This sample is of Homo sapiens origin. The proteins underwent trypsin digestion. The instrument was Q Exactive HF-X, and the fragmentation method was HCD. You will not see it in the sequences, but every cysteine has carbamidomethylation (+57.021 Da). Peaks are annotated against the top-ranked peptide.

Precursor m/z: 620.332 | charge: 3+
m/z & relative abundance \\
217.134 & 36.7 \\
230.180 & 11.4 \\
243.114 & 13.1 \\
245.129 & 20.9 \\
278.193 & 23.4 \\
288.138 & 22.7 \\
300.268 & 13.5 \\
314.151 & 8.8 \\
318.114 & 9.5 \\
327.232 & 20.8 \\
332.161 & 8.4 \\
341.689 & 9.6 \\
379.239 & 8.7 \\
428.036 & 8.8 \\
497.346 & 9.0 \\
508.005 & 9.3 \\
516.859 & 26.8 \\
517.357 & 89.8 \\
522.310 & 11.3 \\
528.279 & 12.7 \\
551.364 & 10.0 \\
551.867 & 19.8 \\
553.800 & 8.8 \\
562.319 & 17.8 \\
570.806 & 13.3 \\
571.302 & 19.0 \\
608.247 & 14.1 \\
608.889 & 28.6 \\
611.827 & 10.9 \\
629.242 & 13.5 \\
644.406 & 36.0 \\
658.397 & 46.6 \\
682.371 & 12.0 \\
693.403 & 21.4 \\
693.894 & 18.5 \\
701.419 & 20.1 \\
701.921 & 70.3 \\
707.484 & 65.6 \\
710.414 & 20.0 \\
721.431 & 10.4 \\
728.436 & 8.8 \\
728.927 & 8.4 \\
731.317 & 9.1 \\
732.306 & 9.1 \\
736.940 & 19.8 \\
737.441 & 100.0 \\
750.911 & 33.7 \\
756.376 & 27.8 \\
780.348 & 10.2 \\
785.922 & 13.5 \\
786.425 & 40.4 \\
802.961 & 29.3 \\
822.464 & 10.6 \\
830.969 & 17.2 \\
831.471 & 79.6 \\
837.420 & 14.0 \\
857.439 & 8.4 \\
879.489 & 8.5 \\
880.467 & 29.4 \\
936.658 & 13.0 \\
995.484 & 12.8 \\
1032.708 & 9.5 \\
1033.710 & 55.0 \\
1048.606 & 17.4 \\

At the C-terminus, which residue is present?
Arginine, written R.

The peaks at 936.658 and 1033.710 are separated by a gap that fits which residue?
The match is proline (P): gap 97.052, residue mass 97.053.

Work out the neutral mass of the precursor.
The calculation (m/z − 1.00728) × 3 returns 1857.974 Da.

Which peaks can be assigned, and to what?
278.193 (y2); 497.346 (y4); 707.484 (y6); 936.658 (y8); 1033.710 (y9); 517.357 (y9^2); 693.403 (y12^2); 750.911 (y13^2); 786.425 (y14^2); 880.467 (y16^2); 288.138 (b3); 551.867 (y10-H3PO4^2); 608.889 (y11-H3PO4^2); 644.406 (y12-H3PO4^2); 701.921 (y13-H3PO4^2); 737.441 (y14-H3PO4^2); 802.961 (y15-H3PO4^2); 831.471 (y16-H3PO4^2); 230.180 (PK(+4.03) internal); 318.114 (MAD internal); 327.232 (PPK(+4.03) internal)

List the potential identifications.
VGMADANS(+79.97)PPK(+4.03)PLSK(+4.03)PR(+6.02)
Conf.: secure
Competing matches: none in contention

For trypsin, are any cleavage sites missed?
No, none.

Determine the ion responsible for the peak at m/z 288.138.
The ion observed at m/z 288.138 is b3. It represents the first 3 residues (VGM), charge 1+.